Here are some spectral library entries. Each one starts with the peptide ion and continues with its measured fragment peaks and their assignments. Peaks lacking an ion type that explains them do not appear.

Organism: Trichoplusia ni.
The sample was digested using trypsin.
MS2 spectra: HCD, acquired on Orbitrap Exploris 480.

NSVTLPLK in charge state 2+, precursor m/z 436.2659
(357.252) 100 y3
(571.385) 50 y5
(174.089) 29 a2
(147.114) 23 y1
(470.337) 19 y4
(670.453) 19 y6
(202.084) 17 b2
(211.146) 16 int. LP
(129.103) 12 y1-H2O
(283.142) 11 b3-H2O
(183.150) 11 int. LP-CO
(757.489) 9 y7
Estimated probability: 0.99

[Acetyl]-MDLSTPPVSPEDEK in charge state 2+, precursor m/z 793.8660
(997.490) 100 y9
(289.087) 36 b2
(617.282) 27 y5
(471.194) 22 b4-H2O
(900.436) 22 y8
(298.142) 21 int. DLS-H2O
(704.315) 21 y6
(174.060) 18 b1
(402.171) 16 b3
(499.248) 16 y9²⁺
(374.177) 12 a3
(201.124) 12 int. LS
(1098.538) 10 y10
(381.215) 8 int. PPVS
(1185.569) 7 y11
(979.481) 7 y9-H2O
(146.064) 6 a1
(129.103) 6 y1-H2O
(276.157) 5 y2
(572.241) 4 b5-H2O
(294.183) 4 int. PPV
(450.721) 4 y8²⁺
(284.162) 3 int. PVS
(489.205) 3 b4
(803.383) 3 y7
(229.120) 3 int. DL
(173.130) 3 int. LS-CO
(258.146) 3 y2-H2O
(607.313) 3 int. PPVSPE
(316.153) 2 int. DLS
(342.132) 2 int. PED
Estimated probability: 0.99